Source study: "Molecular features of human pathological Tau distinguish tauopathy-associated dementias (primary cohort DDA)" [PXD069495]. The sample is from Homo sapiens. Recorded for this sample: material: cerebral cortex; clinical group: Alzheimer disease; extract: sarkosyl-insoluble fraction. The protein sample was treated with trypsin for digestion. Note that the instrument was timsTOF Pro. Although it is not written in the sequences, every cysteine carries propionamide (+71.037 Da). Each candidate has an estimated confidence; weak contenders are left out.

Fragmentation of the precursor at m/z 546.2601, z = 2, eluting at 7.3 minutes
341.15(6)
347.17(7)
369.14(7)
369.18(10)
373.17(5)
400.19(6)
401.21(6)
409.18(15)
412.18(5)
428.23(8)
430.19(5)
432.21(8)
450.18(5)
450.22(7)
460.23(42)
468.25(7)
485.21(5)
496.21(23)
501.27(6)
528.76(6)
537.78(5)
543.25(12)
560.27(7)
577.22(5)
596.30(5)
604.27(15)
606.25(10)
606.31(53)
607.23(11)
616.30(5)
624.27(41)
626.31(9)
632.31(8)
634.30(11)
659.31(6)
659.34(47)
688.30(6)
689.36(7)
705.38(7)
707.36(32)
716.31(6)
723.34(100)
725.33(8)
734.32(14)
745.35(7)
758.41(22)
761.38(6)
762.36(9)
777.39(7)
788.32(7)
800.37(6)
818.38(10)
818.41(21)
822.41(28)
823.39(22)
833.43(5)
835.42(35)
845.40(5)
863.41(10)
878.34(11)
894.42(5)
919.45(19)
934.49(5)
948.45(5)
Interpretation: GDPVVQSDM[Oxidation]K (very strong, 99%)
Mods: oxidation on M9
Molecular formula: C44H74N12O18S
Calculated monoisotopic mass: 1090.4965 Da
Precursor error: +8.4 ppm
From protein: Heat shock 70 kDa protein 1A (HSPA1A, P0DMV8)
Organism: Homo sapiens
Termini: one end was not made by the enzyme
Stretches of unproven order: G1-D2, D8-K10
Annotation:
409.18: y3
496.21: y4
624.27: y5
723.34: y6
822.41: y7
919.45: y8
460.23: y8++
369.18: b4
468.25: b5
596.30: b6
432.21: y4-CH4SO
560.27: y5-CH4SO
606.25: y5-H2O
607.23: y5-NH3
659.34: y6-CH4SO
758.41: y7-CH4SO
428.23: y8-CH4SO++
430.19: VQSD internal
626.31: PVVQSD internal